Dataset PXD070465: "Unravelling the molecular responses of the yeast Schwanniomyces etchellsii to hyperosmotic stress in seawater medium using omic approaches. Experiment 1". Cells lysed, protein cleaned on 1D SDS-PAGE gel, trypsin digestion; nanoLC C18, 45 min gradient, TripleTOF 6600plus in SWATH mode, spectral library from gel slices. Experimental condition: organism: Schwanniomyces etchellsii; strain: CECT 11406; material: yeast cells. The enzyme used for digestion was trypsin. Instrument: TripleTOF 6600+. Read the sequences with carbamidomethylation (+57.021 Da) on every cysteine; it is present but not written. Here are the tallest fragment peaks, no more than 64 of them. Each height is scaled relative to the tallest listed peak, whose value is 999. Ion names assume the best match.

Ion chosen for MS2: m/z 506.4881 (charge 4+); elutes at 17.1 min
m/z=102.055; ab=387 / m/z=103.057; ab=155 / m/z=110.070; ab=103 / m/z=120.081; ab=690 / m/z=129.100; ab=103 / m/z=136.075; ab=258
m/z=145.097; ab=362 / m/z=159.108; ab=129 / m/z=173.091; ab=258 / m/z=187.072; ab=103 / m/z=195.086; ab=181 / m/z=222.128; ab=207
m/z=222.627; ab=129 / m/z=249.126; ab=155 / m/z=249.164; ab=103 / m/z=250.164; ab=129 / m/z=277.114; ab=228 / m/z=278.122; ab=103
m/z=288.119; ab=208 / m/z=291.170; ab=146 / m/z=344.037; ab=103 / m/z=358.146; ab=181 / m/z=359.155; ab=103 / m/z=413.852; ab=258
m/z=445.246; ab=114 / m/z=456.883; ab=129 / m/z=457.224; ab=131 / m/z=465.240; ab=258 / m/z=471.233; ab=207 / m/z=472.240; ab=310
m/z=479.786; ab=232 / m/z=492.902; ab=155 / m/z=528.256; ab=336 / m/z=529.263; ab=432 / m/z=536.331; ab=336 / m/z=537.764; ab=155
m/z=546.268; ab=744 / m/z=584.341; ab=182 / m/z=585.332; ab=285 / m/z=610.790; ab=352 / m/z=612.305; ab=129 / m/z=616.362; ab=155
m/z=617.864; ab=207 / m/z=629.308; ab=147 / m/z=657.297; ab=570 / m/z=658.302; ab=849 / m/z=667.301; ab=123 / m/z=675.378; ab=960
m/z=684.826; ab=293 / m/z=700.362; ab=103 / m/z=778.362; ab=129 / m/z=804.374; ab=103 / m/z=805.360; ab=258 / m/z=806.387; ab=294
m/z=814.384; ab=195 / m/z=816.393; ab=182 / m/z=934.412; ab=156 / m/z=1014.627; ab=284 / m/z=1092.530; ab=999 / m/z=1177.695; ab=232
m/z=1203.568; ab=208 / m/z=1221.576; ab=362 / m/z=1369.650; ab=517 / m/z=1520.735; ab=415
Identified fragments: 120.081 F immonium; 657.297 b6; 102.055 E immonium; 528.256 b5; 136.075 Y immonium; 471.233 b4; 814.384 y7; 195.086 b2; 358.146 b3; 291.170 y3; 110.070 H immonium; 804.374 b7
Interpretation: HGYIGEFEYIDDHRSGK 0.99
Chemical formula: C90H127N25O29 | Monoisotopic mass: 2021.9232 Da | Precursor error: +0.1 ppm | Bond coverage: 8 of 16 | Measured neutral mass: 2021.923 Da